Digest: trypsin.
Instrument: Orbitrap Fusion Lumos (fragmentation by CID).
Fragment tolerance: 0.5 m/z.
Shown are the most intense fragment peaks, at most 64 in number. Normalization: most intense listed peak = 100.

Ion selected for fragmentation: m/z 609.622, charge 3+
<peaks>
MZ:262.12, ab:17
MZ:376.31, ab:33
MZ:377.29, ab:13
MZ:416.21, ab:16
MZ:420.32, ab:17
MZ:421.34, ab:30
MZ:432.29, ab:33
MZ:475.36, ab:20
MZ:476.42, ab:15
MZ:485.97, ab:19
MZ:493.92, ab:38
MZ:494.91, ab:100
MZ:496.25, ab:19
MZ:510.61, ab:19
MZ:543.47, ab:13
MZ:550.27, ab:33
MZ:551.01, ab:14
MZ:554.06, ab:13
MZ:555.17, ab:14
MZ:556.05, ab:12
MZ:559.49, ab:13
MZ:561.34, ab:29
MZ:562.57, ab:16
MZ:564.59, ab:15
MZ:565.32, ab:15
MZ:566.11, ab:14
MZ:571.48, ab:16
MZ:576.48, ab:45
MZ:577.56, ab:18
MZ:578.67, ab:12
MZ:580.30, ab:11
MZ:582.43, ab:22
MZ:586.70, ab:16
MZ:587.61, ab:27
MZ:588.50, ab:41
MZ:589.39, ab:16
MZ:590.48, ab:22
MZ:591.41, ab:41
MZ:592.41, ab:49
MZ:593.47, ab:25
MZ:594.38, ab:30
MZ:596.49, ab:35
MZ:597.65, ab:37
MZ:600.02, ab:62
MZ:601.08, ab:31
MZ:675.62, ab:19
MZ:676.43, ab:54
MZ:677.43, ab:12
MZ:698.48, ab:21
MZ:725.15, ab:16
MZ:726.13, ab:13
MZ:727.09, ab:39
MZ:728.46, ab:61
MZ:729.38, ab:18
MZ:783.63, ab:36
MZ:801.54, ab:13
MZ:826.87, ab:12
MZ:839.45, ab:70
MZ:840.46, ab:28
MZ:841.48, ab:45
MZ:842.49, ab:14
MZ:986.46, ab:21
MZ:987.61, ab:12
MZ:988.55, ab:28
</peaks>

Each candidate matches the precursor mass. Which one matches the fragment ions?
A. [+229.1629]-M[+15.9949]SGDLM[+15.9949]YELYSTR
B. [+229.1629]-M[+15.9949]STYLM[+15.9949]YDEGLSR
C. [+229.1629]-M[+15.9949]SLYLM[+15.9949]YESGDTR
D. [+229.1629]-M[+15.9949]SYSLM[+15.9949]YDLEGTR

It's B: [+229.1629]-M[+15.9949]STYLM[+15.9949]YDEGLSR. Series b and y, matched ions: 3 for A, 15 for B, 4 for C and 3 for D.

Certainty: very high
Explained peaks:
- 262.12: y_2
- 432.29: y_4
- 561.34: y_5
- 676.43: y_6
- 839.45: y_7
- 420.32: y_7^2+
- 986.46: y_8
- 493.92: y_8^2+
- 550.27: y_9^2+
- 565.32: b_3
- 728.46: b_4
- 841.48: b_5
- 988.55: b_6
- 494.91: b_6^2+
- 576.48: b_7^2+
- 698.48: b_9^2+
- 727.09: b_10^2+
- 783.63: b_11^2+
- 826.87: b_12^2+
- 485.97: b_6-18^2+
- 677.43: y_6 isotope
- 729.38: b_4 isotope
- 840.46: y_7 isotope
- 842.49: b_5 isotope
- 987.61: y_8 isotope